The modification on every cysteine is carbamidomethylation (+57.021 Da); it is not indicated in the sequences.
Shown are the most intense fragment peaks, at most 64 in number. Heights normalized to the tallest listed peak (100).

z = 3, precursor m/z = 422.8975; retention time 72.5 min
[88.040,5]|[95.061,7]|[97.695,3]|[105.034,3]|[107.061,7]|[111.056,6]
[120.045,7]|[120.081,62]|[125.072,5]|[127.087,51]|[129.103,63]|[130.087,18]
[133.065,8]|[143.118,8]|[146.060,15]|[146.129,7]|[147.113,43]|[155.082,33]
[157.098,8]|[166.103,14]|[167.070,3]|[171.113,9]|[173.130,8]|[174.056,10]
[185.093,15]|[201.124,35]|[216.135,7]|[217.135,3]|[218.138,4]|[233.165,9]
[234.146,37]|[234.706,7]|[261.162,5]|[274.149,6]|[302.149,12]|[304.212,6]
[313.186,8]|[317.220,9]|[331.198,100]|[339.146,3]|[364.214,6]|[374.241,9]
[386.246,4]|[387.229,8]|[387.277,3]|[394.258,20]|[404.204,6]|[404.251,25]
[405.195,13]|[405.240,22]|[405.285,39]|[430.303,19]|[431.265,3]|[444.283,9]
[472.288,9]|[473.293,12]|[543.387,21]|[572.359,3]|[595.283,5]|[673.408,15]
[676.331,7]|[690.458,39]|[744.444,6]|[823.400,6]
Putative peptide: DIKW[+3.9949]EFIPSK
Match confidence: fairly confident, 85%
Other contenders: something else - doubtful, 15%
Modified residues: oxidation to kynurenine on W4
Precursor mass error: +4.0 ppm
Explained intensity: 44%
Backbone bonds with an ion: 6 of 9
Source protein: V-type proton ATPase catalytic subunit A (Atp6v1a, P50516)
Location: 130-139
Organism: Mus musculus
Residues whose order the peaks leave open: D1-W4
Matched peaks:
331.198,y3
129.103,y1-H2O
120.081,imm F
147.113,y1
234.146,y2
201.124,a2
130.087,y1-NH3
166.103,y3 2+
444.283,y4
157.098,y3-H2O 2+
313.186,y3-H2O
676.331,b5
216.135,y2-H2O
274.149,b4 2+
823.400,b6
88.040,a1

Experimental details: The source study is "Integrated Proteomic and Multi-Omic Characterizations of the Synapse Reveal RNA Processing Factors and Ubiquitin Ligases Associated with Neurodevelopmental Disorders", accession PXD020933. Species in the dataset: Homo sapiens and Mus musculus. Digestion: trypsin. For these measurements the instrument was Q Exactive and fragmentation was done by HCD.